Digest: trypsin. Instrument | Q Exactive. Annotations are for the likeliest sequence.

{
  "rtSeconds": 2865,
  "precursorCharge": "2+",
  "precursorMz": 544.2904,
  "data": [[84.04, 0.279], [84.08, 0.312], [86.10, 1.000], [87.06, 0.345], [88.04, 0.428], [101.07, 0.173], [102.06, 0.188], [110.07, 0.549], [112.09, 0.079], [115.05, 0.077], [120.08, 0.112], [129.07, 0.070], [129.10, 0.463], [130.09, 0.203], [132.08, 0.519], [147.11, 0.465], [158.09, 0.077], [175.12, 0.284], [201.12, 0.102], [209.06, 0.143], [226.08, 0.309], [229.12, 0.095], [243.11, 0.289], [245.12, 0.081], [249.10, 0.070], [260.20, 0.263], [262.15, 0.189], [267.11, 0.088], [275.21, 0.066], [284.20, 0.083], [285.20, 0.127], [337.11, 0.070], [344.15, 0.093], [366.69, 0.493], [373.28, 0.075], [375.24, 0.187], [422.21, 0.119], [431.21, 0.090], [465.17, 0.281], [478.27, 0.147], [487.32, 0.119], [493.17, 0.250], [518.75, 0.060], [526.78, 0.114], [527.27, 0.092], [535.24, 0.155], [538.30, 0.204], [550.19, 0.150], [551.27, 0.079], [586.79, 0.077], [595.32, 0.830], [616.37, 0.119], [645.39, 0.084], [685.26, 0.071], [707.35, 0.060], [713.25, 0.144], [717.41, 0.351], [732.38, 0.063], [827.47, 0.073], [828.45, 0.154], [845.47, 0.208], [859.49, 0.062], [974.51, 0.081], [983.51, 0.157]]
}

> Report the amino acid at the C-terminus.
That is lysine (K).

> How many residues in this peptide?
9 residues.

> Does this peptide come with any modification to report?
Modifications to report: none.

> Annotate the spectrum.
mz,ion
84.04,immonium E-H2O
84.08,immonium K-NH3
86.10,immonium L/I
87.06,a1
101.07,immonium Q
102.06,immonium E
129.10,y1-H2O
130.09,y1-NH3
147.11,y1
226.08,b2-NH3
243.11,b2
260.20,y2
373.28,y3
478.27,y8-H2O^2
487.32,y4
616.37,y5
717.41,y6
827.47,y7-H2O
828.45,y7-NH3
845.47,y7

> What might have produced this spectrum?
NQQTENLLK, probability 99%

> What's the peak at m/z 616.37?
m/z 616.37, ion y5, the last 5 residues (ENLLK), charge 1+.

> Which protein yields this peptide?
Protein FAM83B (FAM83B, Q5T0W9, Homo sapiens), residues 653 to 661.

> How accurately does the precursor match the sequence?
m/z calculated: 544.2907. Resulting error: -0.6 ppm.

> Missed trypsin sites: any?
Zero.